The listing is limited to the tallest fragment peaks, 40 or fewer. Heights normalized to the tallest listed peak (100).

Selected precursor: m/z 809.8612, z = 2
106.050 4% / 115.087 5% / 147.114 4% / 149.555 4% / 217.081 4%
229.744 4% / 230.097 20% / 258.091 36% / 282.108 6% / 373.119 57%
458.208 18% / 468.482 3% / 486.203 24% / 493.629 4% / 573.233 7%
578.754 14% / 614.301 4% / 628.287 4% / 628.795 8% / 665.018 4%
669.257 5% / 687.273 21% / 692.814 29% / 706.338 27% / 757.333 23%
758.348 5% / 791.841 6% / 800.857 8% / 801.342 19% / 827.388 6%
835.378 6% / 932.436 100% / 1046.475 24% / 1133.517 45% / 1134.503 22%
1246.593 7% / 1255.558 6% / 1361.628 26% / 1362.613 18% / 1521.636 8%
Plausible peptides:
- PC(+57.02)DLSNPESRVEES [99%]
PTMs: carbamidomethylation on C2
Formula: C64H103N19O28S
Theoretical neutral mass: 1617.6941 Da
Precursor mass error: +8.5 ppm
Share of listed intensity explained: 84%
From protein: Rab15 effector protein (REP15, Q6BDI9)
Position in protein: 125-138
Precursor neutral mass: 1617.708 Da
Order not fixed by the main ion series: S9-R10
Identified fragments:
  106.050 y1
  217.081 y2-H2O
  230.097 a2
  258.091 b2
  373.119 b3
  458.208 y8-NH3++
  486.203 b4
  573.233 b5
  578.754 b10++
  628.287 b11++
  669.257 b6-H2O
  687.273 b6
  692.814 b12++
  706.338 y6
  757.333 b13++
  800.857 prec-H2O++
  801.342 prec-NH3++
  835.378 y7
  932.436 y8
  1046.475 y9
  1133.517 y10
  1246.593 y11
  1255.558 b11
  1361.628 y12
  1521.636 y13

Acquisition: Species sampled: Homo sapiens. Sample conditions: material: colorectal tissue, microdissected cells (FFPE); clinical group: adenoma. Dissociation method: HCD.